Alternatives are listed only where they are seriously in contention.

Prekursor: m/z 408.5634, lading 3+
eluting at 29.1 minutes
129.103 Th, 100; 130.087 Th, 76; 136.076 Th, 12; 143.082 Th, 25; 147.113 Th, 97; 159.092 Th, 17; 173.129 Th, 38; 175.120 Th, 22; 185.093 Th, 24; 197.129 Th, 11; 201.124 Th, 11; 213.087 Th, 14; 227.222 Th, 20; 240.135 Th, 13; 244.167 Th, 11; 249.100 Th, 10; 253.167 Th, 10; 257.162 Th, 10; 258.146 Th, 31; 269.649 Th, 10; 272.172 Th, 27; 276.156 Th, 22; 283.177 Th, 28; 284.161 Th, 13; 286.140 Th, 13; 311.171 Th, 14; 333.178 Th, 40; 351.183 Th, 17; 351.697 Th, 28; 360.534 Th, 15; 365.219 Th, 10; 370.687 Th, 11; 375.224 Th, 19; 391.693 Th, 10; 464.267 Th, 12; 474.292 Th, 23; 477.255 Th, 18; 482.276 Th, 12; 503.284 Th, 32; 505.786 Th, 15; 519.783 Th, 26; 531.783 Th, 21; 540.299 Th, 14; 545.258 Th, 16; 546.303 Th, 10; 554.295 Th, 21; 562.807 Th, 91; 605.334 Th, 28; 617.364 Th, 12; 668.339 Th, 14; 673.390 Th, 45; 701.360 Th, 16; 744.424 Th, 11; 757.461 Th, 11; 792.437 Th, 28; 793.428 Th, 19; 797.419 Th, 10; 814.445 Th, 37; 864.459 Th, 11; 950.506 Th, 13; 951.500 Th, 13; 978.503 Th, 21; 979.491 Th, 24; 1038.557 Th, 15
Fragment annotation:
m/z 147.113: y1
m/z 276.156: y2
m/z 333.178: y3
m/z 545.258: y5
m/z 701.360: y6
m/z 351.183: y6++
m/z 814.445: y7
m/z 464.267: y8++
m/z 505.786: y9++
m/z 562.807: y10++
m/z 129.103: y1-H2O
m/z 130.087: y1-NH3
m/z 258.146: y2-H2O
m/z 797.419: y7-NH3
m/z 554.295: y10-NH3++
m/z 311.171: internal NT[-18.0106]L
m/z 482.276: internal IRPD
Top candidate: VNT[-18.0106]LIRPDGEK (90%)
Matched intensity: 43% | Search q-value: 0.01 | Source protein: Large ribosomal subunit protein uL23 (rpl23a, F1QGI3) | Species: Danio rerio

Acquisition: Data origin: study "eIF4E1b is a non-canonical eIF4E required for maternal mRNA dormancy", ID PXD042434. The sample material stems from Danio rerio. Digestion was done with trypsin. Acquired with HCD fragmentation.